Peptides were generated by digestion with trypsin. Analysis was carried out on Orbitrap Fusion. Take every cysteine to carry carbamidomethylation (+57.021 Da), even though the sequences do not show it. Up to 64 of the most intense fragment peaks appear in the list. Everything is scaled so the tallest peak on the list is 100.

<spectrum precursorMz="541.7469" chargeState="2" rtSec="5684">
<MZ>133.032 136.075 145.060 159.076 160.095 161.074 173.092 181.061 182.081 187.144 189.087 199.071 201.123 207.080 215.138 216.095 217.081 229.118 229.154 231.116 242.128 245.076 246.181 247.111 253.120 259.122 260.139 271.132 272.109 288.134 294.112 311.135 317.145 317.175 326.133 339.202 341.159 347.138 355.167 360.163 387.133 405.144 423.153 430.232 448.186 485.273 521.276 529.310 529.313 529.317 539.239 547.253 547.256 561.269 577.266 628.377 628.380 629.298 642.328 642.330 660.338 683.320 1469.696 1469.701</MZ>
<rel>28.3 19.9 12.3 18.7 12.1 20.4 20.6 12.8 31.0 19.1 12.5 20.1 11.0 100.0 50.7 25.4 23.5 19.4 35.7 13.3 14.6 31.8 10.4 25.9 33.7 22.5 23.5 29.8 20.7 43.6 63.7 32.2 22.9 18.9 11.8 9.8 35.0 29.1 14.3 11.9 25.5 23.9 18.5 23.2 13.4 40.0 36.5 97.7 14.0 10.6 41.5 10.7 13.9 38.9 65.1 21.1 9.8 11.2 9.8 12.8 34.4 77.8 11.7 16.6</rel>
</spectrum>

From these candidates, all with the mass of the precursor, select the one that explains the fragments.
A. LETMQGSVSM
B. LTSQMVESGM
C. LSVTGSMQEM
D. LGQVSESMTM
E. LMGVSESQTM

B, i.e. LTSQMVESGM. The b and y ions that match come to 0 for A, 7 for B, 1 for C, 1 for D and 0 for E.

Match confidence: almost certain
Ion assignments:
  187.14 a2
  207.08 y2
  215.14 b2
  294.11 y3
  317.15 int. TSQ
  347.14 int. SQM
  405.14 y4-H2O
  423.15 y4
  430.23 b4
  448.19 int. TSQM
  561.27 b5
  642.33 b6-H2O
  660.34 b6